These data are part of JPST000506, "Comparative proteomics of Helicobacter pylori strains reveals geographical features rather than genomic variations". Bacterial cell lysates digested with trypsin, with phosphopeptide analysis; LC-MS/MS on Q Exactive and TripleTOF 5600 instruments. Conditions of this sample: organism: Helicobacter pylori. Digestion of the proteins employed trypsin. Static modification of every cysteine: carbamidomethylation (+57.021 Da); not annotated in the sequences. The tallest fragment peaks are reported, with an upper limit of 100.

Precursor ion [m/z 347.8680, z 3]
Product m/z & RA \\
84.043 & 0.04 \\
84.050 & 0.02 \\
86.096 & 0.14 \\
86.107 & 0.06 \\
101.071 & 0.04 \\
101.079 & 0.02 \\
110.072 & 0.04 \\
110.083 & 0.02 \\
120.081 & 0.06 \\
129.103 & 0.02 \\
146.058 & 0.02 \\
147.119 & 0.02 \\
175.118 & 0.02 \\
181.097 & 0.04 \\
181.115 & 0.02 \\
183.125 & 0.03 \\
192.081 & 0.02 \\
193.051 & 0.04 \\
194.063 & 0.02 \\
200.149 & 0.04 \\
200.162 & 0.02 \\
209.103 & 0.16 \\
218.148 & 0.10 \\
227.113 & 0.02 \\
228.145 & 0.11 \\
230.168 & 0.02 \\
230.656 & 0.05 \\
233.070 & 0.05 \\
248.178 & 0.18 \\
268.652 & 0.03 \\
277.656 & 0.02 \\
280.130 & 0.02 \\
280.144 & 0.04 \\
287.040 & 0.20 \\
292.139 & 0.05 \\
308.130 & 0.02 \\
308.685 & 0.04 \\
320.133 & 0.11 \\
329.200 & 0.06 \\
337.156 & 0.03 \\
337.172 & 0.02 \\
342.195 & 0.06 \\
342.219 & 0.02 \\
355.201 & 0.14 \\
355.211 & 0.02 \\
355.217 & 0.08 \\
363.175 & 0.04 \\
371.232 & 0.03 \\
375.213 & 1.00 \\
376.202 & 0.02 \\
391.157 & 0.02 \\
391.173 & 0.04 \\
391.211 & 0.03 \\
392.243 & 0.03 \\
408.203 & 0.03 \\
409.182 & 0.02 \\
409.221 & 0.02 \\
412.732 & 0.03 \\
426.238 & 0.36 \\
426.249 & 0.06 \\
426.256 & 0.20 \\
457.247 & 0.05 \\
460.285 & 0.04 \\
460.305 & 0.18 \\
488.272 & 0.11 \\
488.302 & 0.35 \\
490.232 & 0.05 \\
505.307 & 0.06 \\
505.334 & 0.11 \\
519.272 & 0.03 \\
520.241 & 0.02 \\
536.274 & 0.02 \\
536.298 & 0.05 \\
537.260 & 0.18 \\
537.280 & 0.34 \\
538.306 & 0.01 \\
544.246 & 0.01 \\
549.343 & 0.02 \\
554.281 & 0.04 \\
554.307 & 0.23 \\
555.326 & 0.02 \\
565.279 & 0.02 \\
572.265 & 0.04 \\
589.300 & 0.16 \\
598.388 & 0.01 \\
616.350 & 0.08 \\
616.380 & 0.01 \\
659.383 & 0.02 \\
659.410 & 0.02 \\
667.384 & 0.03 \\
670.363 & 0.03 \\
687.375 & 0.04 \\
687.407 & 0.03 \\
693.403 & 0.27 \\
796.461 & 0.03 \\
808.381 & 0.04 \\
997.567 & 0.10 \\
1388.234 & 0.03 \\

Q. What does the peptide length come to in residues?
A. It has 9 residues.

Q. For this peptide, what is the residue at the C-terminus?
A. Lysine (K).

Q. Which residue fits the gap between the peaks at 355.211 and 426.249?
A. A gap of 71.038 fits alanine (A), residue mass 71.037.

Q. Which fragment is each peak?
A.
| m/z | ion |
|---|---|
| 218.148 | y2 |
| 355.211 | y3 |
| 426.249 | y4 |
| 554.307 | y5 |
| 277.656 | y5++ |
| 667.384 | y6 |
| 228.145 | b2 |
| 375.213 | b3 |
| 488.302 | b4 |
| 616.350 | b5 |
| 308.685 | b5++ |
| 687.407 | b6 |
| 412.732 | b7++ |
| 129.103 | y1-H2O |
| 409.221 | y4-NH3 |
| 537.280 | y5-NH3 |
| 670.363 | b6-NH3 |
| 200.149 | a2 |
| 460.305 | a4 |
| 342.195 | precursor-NH3+++ |
| 408.203 | QAHA internal |
| 86.096 | immonium L/I |
| 101.071 | immonium Q |
| 110.072 | immonium H |
| 120.081 | immonium F |

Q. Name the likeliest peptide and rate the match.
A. RAFIQAHAK (prob. 0.99)

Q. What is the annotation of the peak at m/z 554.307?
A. At m/z 554.307 the ion is y5, which denotes the last 5 residues (QAHAK), charge 1+.

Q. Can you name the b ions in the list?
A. b2, b3, b4, b5, b6 and b7.